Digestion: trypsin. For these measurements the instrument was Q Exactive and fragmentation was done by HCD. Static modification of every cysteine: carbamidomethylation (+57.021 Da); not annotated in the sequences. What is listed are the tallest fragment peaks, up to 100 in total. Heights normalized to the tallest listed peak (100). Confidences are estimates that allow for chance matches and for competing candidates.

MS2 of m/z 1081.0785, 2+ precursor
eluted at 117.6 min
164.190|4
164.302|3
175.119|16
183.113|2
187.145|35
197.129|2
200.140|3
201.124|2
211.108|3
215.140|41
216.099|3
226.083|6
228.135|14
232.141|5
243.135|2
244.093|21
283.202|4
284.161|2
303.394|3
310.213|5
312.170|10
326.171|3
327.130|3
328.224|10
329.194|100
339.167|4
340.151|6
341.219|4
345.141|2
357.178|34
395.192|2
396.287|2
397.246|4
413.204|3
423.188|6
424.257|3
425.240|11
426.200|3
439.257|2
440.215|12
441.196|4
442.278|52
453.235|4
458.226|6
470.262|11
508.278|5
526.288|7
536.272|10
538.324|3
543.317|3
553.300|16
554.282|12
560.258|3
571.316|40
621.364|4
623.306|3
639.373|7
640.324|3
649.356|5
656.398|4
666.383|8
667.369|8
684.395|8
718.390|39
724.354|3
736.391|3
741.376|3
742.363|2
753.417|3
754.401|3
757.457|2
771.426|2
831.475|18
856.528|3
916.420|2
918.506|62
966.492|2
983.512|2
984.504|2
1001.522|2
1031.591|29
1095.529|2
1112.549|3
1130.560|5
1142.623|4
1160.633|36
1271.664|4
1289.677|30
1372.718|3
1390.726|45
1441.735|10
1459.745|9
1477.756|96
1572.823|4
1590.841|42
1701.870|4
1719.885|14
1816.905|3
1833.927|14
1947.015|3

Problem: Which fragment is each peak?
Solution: 175.119 y1; 232.141 y2; 329.194 y3; 442.278 y4; 718.390 y6; 831.475 y7; 918.506 y8; 1031.591 y9; 1160.633 y10; 1289.677 y11; 1390.726 y12; 1477.756 y13; 1833.927 y16; 1947.015 y17; 215.140 b2; 328.224 b3; 571.316 b5; 684.395 b6; 771.426 b7; 1001.522 b9; 1130.560 b10; 1590.841 b14; 1719.885 b15; 312.170 y3-NH3; 1142.623 y10-H2O; 1271.664 y11-H2O; 1372.718 y12-H2O; 1459.745 y13-H2O; 1816.905 y16-NH3; 197.129 b2-H2O; 310.213 b3-H2O; 424.257 b4-H2O; 425.240 b4-NH3; 553.300 b5-H2O; 554.282 b5-NH3; 666.383 b6-H2O; 667.369 b6-NH3; 753.417 b7-H2O; 754.401 b7-NH3; 983.512 b9-H2O; 1112.549 b10-H2O; 1572.823 b14-H2O; 1701.870 b15-H2O; 187.145 a2; 543.317 a5; 656.398 a6; 183.113 internal-LS-H2O; 200.140 internal-LN-CO; 201.124 internal-LS; 216.099 internal-NE-CO; 226.083 internal-NE-H2O; 228.135 internal-LN; 243.135 internal-EL; 244.093 internal-NE; 339.167 internal-LNE-H2O; 341.219 internal-LLN; 357.178 internal-LNE; 470.262 internal-LLNE

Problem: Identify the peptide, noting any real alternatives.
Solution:
- TLLNELSTEEISLFELPGR	0.99

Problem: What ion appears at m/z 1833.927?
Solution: You are looking at y16 at m/z 1833.927, which corresponds to the last 16 residues (NELSTEEISLFELPGR), charge 1+.